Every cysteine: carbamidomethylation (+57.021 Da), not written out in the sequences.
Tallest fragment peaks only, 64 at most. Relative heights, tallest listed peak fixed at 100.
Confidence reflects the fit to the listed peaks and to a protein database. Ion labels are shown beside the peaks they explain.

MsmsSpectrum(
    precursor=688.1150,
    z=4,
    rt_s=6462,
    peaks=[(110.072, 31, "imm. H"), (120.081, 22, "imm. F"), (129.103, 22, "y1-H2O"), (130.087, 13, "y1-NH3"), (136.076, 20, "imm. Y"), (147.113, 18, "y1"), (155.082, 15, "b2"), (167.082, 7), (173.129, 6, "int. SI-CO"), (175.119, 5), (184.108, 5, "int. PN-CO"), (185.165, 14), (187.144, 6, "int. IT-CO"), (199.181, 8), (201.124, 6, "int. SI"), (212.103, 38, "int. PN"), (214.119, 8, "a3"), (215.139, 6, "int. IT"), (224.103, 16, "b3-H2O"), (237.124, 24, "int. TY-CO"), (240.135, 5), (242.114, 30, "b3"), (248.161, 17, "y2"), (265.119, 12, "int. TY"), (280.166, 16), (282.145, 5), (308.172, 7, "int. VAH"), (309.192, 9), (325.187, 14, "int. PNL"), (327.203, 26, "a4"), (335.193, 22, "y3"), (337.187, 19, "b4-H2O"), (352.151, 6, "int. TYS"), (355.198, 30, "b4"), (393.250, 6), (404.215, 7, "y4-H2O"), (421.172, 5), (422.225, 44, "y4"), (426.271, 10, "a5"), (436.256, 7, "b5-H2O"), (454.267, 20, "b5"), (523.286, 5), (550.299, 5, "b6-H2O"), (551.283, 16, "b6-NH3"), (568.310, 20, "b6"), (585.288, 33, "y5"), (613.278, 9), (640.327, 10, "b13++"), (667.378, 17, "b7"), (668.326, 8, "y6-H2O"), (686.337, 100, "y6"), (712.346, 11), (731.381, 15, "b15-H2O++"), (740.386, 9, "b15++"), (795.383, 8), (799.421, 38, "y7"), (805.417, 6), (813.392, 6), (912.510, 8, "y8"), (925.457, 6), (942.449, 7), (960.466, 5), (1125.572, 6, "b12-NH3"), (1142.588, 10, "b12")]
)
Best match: PGSIVNVSSMVAHVTFPNLITYSSTK (prob. 99%)
Molecular formula: C123H197N31O38S; Precursor mass error: +5.5 ppm; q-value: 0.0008; Protein match: Carbonyl reductase [NADPH] 2 (Cbr2, P08074); Position in protein: 128-153; Taxon: Mus musculus; Precursor neutral mass: 2748.431 Da; Peptide ends: one end was not made by the enzyme

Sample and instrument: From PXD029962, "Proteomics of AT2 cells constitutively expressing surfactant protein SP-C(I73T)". Biological source: Mus musculus. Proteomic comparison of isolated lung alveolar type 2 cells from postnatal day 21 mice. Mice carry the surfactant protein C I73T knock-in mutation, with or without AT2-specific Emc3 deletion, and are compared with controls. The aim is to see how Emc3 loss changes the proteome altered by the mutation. The sample: strain: C57BL/6J; material: isolated lung alveolar type 2 cells; genotype: Sftpc I73T knock-in with Emc3 deletion in AT2 cells (I73T/CreERT;Emc3 flox/flox). Digestion was done with trypsin. Fragment spectra were generated by HCD and measured on Q Exactive HF.